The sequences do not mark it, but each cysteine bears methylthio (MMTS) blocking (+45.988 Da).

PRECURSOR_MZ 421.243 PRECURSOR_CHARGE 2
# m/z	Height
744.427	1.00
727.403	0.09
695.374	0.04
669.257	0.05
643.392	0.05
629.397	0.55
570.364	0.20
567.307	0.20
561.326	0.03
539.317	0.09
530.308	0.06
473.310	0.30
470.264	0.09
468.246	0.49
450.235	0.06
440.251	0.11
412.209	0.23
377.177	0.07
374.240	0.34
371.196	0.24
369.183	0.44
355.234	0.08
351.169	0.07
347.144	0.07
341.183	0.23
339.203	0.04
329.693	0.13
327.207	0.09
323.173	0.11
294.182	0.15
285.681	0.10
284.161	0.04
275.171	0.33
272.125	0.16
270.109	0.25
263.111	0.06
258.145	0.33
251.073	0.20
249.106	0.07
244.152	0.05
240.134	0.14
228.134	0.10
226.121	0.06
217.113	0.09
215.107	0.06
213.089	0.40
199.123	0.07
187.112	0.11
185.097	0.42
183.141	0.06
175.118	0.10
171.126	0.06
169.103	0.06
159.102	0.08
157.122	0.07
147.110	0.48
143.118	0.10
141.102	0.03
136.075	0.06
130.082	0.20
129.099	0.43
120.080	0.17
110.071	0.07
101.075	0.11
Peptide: PDGVVVQK
Certainty: confident
Formula: C37H64N10O12
Calculated monoisotopic mass: 840.4705 Da
Bond coverage: 7 of 7
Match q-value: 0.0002
Peptide ends: one end was not made by the enzyme
Order not fixed by the main ion series: none
Peak identities: 147.110 y1 +K, 275.171 y2 +Q, 374.240 y3 +V, 473.310 y4 +V, 629.397 y6 +GV, 744.427 y7 +D, 213.089 b2 +PD, 270.109 b3 +G, 369.183 b4 +V, 468.246 b5 +V, 567.307 b6 +V, 695.374 b7 +Q, 258.145 y2-NH3, 727.403 y7-NH3, 351.169 b4-H2O, 450.235 b5-H2O, 341.183 a4, 440.251 a5, 539.317 a6, 228.134 VQ internal, 272.125 DGV internal, 355.234 GVVV internal, 371.196 DGVV internal

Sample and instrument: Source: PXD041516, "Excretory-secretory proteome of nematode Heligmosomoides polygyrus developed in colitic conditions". Biological source: Heligmosomoides polygyrus bakeri. Experimental condition: material: excretory-secretory products; time: L4 stage (6 days post infection). Protease used: trypsin. MS used: LTQ Orbitrap Elite.